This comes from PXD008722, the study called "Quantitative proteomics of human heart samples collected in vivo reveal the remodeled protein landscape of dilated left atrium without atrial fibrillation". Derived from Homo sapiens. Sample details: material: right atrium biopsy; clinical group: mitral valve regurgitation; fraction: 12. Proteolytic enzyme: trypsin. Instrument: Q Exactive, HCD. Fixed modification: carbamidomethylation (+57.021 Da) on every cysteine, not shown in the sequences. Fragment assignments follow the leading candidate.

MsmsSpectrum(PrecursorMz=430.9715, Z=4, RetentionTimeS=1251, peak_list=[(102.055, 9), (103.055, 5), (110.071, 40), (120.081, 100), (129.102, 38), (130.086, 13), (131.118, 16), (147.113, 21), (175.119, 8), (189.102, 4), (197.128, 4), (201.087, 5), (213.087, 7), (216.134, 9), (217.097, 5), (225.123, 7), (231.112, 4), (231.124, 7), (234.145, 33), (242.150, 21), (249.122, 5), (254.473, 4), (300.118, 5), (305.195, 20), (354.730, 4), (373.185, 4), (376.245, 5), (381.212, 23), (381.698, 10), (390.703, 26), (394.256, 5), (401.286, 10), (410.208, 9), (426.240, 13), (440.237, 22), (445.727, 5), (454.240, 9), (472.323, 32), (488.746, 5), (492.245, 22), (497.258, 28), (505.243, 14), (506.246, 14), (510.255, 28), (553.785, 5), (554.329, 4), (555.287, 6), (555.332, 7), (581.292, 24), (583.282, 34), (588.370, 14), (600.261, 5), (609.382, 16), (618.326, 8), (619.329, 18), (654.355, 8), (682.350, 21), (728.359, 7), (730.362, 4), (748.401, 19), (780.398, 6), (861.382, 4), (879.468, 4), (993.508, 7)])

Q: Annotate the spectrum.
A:
- 120.081: immonium F
- 110.071: immonium H
- 129.102: b2 2+
- 234.145: y2
- 510.255: y4
- 497.258: b9 2+
- 390.703: b7 2+
- 581.292: y5
- 381.212: y3
- 440.237: b8 2+
- 492.245: y4-H2O
- 147.113: y1
- 506.246: y9-NH3 2+
- 130.086: y1-NH3
- 381.698: b7-H2O 2+
- 102.055: immonium E
- 216.134: y2-H2O
- 728.359: y6
- 213.087: int PD
- 993.508: b9
- 780.398: b7
- 488.746: b9-NH3 2+
- 600.261: int PDSSVN
- 201.087: int AE
- 376.245: b3-H2O
- 394.256: b3
- 300.118: int PDS
- 879.468: b8

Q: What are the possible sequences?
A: KKHPDSSVNFAEFSK, probability 0.99

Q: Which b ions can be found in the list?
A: b2, b3, b7, b8 and b9.